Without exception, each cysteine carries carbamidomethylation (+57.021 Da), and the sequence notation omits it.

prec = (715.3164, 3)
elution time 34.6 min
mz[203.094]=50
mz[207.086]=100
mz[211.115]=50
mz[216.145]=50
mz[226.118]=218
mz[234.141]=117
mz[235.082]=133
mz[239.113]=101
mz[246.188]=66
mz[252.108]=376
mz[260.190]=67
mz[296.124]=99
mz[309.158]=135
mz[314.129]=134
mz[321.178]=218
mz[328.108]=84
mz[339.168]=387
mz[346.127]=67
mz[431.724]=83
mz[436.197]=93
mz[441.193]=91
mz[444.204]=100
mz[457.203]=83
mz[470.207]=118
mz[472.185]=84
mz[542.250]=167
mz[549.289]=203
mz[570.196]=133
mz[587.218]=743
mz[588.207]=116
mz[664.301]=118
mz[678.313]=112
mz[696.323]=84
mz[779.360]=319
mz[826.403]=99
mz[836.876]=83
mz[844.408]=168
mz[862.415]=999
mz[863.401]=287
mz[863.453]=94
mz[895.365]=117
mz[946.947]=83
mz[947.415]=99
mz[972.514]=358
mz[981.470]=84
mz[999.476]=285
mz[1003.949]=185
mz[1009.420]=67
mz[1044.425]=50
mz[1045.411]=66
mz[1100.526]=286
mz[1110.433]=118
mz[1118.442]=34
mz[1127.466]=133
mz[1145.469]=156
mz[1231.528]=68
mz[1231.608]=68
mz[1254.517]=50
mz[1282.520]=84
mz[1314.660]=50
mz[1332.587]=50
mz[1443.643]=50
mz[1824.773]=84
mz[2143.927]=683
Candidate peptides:
1. HNGYDPQTMTHPTDLDSSK | 99%
PTMs: none | Formula: C89H134N26O34S | Calculated mass: 2142.9276 Da | Mass error: -0.1 ppm | Intensity explained: 62% | Backbone bonds with an ion: 12 of 18 | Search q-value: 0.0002
Annotation: 226.118 int PQ, 234.141 y2, 235.082 b2-NH3, 239.113 int TH, 252.108 b2, 321.178 y3, 436.197 y4, 472.185 b4, 542.250 y10-NH3²⁺, 549.289 y5, 570.196 b5-NH3, 587.218 b5, 779.360 y14²⁺, 836.876 y15²⁺, 844.408 y8-H2O, 862.415 y8, 895.365 b8-H2O, 981.470 y9-H2O, 999.476 y9, 1003.949 y18²⁺, 1044.425 b9, 1100.526 y10, 1127.466 b10-H2O, 1145.469 b10, 1282.520 b11, 1332.587 y12, 1443.643 y13-NH3, 2143.927 prec

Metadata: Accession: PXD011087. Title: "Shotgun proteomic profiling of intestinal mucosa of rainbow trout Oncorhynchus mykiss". The analysed material came from Oncorhynchus mykiss. The sample was digested using trypsin. The instrument in this experiment was TripleTOF 5600.